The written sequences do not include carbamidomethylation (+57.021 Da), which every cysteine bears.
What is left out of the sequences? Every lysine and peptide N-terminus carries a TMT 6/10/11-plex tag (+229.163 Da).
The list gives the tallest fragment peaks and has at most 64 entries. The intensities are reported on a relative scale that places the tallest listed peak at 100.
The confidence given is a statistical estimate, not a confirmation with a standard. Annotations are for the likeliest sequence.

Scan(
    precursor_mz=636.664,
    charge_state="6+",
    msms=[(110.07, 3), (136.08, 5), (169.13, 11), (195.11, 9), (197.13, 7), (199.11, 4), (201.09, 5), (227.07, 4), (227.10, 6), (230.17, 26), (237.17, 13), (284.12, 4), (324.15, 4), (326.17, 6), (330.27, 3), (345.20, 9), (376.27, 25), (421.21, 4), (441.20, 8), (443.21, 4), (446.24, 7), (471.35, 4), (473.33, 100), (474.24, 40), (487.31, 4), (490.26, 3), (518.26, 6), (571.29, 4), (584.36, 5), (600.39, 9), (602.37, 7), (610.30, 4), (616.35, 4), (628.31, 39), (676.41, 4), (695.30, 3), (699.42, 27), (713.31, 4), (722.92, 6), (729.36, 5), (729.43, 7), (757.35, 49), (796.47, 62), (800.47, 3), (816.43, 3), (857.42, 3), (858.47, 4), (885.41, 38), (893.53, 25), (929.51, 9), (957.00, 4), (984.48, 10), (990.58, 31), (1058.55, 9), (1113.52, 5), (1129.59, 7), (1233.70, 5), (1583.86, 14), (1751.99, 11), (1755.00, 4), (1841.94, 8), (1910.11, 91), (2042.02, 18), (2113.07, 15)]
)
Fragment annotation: {"int PV-CO": 169.13, "int PP": 195.11, "int PV": 197.13, "int EP-CO": 199.11, "int EA": 201.09, "int EP": 227.10, "tag ion": 230.17, "y2++": 237.17, "int EPG": 284.12, "int PPE": 324.15, "int PVE": 326.17, "b1": 345.20, "y1": 376.27, "int PPPE": 421.21, "int PVED": 441.20, "a2": 446.24, "int LK": 471.35, "y2": 473.33, "b2": 474.24, "int KE": 487.31, "int PPPPE": 518.26, "b3": 571.29, "y3-H2O": 584.36, "int ELK": 600.39, "y3": 602.37, "b4-H2O": 610.30, "int KEE": 616.35, "b4": 628.31, "y4": 699.42, "a5": 729.36, "int ELKE": 729.43, "b5": 757.35, "y5": 796.47, "a6": 857.42, "b6": 885.41, "y6": 893.53, "b13++": 957.00, "b7": 984.48, "y7": 990.58, "b8": 1113.52, "b10": 1583.86, "b12": 1841.94, "b14": 2042.02, "b15": 2113.07}
Leading candidate: DEPGEQVELKEEAEAPVEDGSQPPPPEPK (prob. 0.99)
Modifications: only the fixed ones
Formula: C158[13C]12H267N36[15N]3O59
Theoretical neutral mass: 3813.9405 Da
Backbone bonds with an ion: 20 of 28
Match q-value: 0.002
Protein: Hypoxia up-regulated protein 1 (HYOU1, Q9Y4L1)
Protein positions: 614-642
Measured neutral mass: 3813.940 Da
Residues the ladder does not order: L9-K10, P16-Q22

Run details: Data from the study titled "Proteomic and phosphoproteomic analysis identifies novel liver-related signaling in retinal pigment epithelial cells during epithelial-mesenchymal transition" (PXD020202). The sample comes from Homo sapiens. Sample details: strain: hiPSC-derived retinal pigment epithelium (from IMR-90 fibroblast iPSCs); material: cells. enzyme=trypsin. Tandem mass spectra were obtained on Q Exactive. These are deconvoluted peaks, so an ion of higher charge, the precursor included, can appear at its 1+ m/z.